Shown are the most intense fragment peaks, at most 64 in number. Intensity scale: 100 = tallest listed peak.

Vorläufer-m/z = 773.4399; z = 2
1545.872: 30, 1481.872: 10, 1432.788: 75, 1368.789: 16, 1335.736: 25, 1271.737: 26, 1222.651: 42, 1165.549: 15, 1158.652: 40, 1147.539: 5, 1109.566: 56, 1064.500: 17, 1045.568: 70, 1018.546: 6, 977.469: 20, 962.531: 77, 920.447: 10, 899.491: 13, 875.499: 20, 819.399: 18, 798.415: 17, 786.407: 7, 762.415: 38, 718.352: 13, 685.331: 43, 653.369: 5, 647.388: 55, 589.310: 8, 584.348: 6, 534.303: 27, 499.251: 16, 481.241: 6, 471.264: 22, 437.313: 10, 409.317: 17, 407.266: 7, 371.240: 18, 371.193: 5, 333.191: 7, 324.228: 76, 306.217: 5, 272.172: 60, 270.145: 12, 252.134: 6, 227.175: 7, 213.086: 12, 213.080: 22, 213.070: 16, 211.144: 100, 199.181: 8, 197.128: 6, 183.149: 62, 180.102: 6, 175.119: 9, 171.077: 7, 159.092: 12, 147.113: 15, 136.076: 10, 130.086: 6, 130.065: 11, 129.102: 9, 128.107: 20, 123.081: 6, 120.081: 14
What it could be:
1. IPLLM(+15.99)SLDIYVPR (confident, 99%)
Modifications: oxidation on M5 | Molecular formula: C72H120N16O19S | Monoisotopic mass: 1544.8636 Da | Precursor mass error: +1.0 ppm | Share of listed intensity explained: 72% | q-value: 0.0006 | Precursor neutral mass: 1544.865 Da | Residues the ladder does not order: none
Ion assignments: 136.076 [immonium Y], 175.119 [y1], 183.149 [a2], 197.128 [int VP], 199.181 [int LL-CO], 211.144 [b2], 227.175 [int LL], 272.172 [y2], 306.217 [b3-H2O], 324.228 [b3], 371.240 [y3], 409.317 [a4], 437.313 [b4], 471.264 [int PLLM(+15.99)], 534.303 [y4], 584.348 [b5], 647.388 [y5], 653.369 [b6-H2O], 762.415 [y6], 875.499 [y7], 899.491 [b8], 962.531 [y8], 1045.568 [y9-CH4SO], 1109.566 [y9], 1158.652 [y10-CH4SO], 1222.651 [y10], 1271.737 [y11-CH4SO], 1335.736 [y11], 1368.789 [y12-CH4SO], 1432.788 [y12], 1545.872 [precursor]

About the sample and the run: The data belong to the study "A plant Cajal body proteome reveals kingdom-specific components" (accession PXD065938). Species of origin: Nicotiana benthamiana. The sample: material: leaf; extract: streptavidin-enriched biotinylated proteins; treatment: biotin labelling; method: Q Exactive HF, top7; pooled peak list. Digested with trypsin. Charge deconvolution was applied to those fragments whose charge was readable.